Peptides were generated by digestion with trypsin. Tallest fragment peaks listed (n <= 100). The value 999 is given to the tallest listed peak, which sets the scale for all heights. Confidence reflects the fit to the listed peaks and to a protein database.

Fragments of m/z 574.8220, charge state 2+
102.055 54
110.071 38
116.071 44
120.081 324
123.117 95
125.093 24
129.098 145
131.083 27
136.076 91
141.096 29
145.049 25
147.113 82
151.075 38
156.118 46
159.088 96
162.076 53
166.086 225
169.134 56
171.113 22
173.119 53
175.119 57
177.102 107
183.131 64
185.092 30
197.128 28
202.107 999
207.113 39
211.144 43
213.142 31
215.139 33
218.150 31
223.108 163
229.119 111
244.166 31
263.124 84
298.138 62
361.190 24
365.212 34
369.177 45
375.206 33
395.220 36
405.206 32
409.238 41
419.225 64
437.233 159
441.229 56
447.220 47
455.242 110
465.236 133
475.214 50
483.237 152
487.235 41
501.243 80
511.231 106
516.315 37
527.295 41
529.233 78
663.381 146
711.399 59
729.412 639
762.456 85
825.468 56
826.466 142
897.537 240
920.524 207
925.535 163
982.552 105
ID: DISAVFNLAAK
Est. probability: 99%
Mods: none
Chemical formula: C52H85N13O16
Calculated mass: 1147.6237 Da
Peak identities:
m/z 120.08: imm(F)
m/z 147.11: y1
m/z 218.15: y2
m/z 229.12: b2
m/z 298.14: b3-H2O
m/z 369.18: b4-H2O
m/z 516.32: y5
m/z 663.38: y6
m/z 762.46: y7
m/z 920.52: y9